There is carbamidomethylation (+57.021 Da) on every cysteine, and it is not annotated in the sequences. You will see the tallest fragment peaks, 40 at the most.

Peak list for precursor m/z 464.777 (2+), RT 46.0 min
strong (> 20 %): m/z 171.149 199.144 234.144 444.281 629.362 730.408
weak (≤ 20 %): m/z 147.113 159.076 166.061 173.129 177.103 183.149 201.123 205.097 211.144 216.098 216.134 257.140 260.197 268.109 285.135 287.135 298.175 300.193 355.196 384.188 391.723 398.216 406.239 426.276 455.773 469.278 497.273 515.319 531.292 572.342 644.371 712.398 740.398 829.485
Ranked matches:
  VVTGGAPISK [very strong, 99%]
Modified residues: none
Elemental formula: C41H73N11O13
Backbone bonds with an ion: 8 of 9
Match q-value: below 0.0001
Neutral mass: 927.539 Da
Order taken from the database: P7-I8
Peak identities: 147.113 = y(1), 234.144 = y(2), 444.281 = y(4), 515.319 = y(5), 572.342 = y(6), 629.362 = y(7), 730.408 = y(8), 829.485 = y(9), 199.144 = b(2), 300.193 = b(3), 216.134 = y(2)-H2O, 426.276 = y(4)-H2O, 712.398 = y(8)-H2O, 406.239 = y(9)-H2O++, 171.149 = a(2), 455.773 = parent-H2O++, 159.076 = int. TG, 173.129 = int. VT-CO, 183.149 = int. PI-CO, 201.123 = int. VT, 211.144 = int. PI, 216.098 = int. TGG, 287.135 = int. TGGA, 298.175 = int. PIS

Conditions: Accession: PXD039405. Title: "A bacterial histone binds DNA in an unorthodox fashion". Sample details: organism: Bdellovibrio bacteriovorus; material: cells; extract: whole cell extract; method: Q Exactive, HCD, 120 min gradient. Digestion was done with trypsin. Peptides were fragmented with HCD.